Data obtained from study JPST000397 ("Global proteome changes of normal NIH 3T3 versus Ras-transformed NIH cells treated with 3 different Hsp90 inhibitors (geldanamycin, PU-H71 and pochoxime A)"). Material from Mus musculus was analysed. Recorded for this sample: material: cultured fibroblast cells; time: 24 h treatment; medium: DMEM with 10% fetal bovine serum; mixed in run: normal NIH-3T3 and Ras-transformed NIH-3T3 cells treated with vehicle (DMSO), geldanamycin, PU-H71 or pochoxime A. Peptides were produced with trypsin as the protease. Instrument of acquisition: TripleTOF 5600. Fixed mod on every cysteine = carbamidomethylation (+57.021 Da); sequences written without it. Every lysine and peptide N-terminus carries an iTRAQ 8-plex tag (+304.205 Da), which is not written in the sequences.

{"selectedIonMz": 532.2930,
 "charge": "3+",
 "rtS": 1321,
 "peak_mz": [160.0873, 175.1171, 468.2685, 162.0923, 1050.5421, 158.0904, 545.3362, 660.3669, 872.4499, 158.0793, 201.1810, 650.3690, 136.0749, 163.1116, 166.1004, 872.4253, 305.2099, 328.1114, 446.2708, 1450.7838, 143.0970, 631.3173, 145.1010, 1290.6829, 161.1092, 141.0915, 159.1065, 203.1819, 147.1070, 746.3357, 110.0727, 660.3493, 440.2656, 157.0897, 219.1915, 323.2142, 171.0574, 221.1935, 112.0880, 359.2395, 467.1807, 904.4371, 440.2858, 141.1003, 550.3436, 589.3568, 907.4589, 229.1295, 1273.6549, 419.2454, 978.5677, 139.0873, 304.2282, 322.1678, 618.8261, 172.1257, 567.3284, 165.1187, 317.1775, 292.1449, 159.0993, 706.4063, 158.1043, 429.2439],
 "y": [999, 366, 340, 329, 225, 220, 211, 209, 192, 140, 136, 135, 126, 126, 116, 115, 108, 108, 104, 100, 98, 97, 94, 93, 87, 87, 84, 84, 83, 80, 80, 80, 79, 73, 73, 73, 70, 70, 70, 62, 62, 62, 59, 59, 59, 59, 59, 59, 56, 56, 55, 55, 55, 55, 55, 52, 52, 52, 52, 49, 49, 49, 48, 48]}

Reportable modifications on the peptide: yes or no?
No, there is none to report.

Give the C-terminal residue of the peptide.
Arginine, written R.

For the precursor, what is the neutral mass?
1593.857 Da; that is (m/z − 1.00728) times 3.

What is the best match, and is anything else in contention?
YVRPDDVSLAR
Certainty: confident, 99%

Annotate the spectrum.
136.0749,imm(Y)
158.0904,y1-17
175.1171,y1
229.1295,y2-17
305.2099,intact tag
322.1678,y6-17(2+)
328.1114,int. PDD
359.2395,y3
429.2439,y4-17
440.2858,a1
446.2708,y4
468.2685,b1
545.3362,y5
618.8261,b8(2+)
660.3669,y6
706.4063,b3-17
872.4499,y8
1050.5421,b6

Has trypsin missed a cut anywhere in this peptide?
No missed cleavages.

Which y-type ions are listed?
y1, y3, y4, y5, y6 and y8.